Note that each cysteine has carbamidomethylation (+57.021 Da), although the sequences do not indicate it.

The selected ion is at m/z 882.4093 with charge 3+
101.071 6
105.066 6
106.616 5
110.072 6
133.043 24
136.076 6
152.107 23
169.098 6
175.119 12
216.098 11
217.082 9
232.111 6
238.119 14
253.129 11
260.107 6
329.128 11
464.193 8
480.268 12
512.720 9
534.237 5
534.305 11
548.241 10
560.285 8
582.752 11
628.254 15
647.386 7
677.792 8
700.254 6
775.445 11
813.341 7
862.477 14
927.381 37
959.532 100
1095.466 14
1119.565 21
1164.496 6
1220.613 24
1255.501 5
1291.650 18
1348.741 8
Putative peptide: LCEHCLNPACVATCPSGAIYK(+68.03)R, 0.99
Elemental formula: C111H177N33O34S4 | Explained intensity: 81% | Backbone bonds with an ion: 15 of 21 | Protein match: Respiratory nitrate reductase 1 beta chain (narH, P11349) | Taxon: Escherichia coli | Neutral mass: 2644.206 Da
Assignments:
101.071 6 ?
105.066 6 ?
106.616 5 ?
110.072 6 imm(H)
133.043 24 imm(C(cam))
136.076 6 imm(Y)
152.107 23 ?
169.098 6 internal PA
175.119 12 y1
216.098 11 internal SGA
217.082 9 ?
232.111 6 internal CV-CO
238.119 14 ?
253.129 11 ?
260.107 6 internal CV
329.128 11 internal PAC
464.193 8 b7^2+
480.268 12 y8^2+
512.720 9 b8^2+
534.237 5 ?
534.305 11 y3
548.241 10 b9^2+
560.285 8 y9^2+
582.752 11 ?
628.254 15 b10^2+
647.386 7 y4
677.792 8 b11^2+
700.254 6 b5
775.445 11 y6
813.341 7 b6
862.477 14 y7
927.381 37 b7
959.532 100 y8
1095.466 14 b9
1119.565 21 y9
1164.496 6 ?
1220.613 24 y10
1255.501 5 b10
1291.650 18 y11
1348.741 8 ?

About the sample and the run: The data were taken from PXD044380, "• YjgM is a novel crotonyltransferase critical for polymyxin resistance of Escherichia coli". Organism of origin: Escherichia coli. For digestion, trypsin was used. The peptide ions were fragmented by HCD; the mass spectrometer was Q Exactive.